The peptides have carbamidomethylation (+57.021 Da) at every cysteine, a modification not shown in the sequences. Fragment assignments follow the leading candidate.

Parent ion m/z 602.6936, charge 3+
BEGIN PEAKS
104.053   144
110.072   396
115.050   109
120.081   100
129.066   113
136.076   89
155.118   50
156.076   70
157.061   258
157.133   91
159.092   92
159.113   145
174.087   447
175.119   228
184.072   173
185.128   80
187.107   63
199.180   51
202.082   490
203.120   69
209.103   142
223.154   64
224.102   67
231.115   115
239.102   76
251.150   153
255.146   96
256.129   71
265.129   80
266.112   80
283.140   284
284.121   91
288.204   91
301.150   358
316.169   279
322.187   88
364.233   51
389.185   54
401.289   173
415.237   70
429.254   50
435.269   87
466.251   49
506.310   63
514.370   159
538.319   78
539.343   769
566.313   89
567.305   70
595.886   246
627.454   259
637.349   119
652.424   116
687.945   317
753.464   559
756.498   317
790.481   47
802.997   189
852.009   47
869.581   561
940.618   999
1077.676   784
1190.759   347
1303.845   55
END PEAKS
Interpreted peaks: 104.053 immonium M, 110.072 immonium H, 157.133 int AI-CO, 159.113 int SV-CO, 174.087 a2, 175.119 y1, 184.072 b2-H2O, 185.128 int AI, 187.107 int SV, 202.082 b2, 203.120 int VM-CO, 209.103 int HA, 223.154 int LH-CO, 231.115 int VM, 251.150 int LH, 283.140 b3-H2O, 284.121 b3-NH3, 288.204 y2, 301.150 b3, 316.169 int MAI, 322.187 int LHA, 364.233 int ILH, 389.185 int SVMA, 401.289 y3, 415.237 int VMAI, 429.254 int MAIL, 435.269 int AILH, 514.370 y4, 539.343 y9++, 595.886 y10++, 627.454 y5, 652.424 y11++, 687.945 y12++, 753.464 y13++, 756.498 y6, 802.997 y14++, 869.581 y7, 940.618 y8, 1077.676 y9, 1190.759 y10, 1303.845 y11
Suggested sequence: NSVMAILHALELLLIR
Certainty: 99%
PTMs: none; Formula: C82H144N22O21S; Precursor mass error: -0.4 ppm; Cleavages seen: 14 of 15; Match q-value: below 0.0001; Protein match: N-fatty-acyl-amino acid synthase/hydrolase PM20D1 (Pm20d1, Q8C165); Protein's organism: Mus musculus

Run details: The biological source of the sample is Mus musculus. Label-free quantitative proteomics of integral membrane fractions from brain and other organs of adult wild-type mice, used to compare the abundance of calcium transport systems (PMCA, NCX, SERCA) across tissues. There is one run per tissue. Sample details: genotype: wild type; material: kidney; extract: integral membrane fraction (carbonate-extracted); time: adult. Peptides were produced with trypsin as the protease.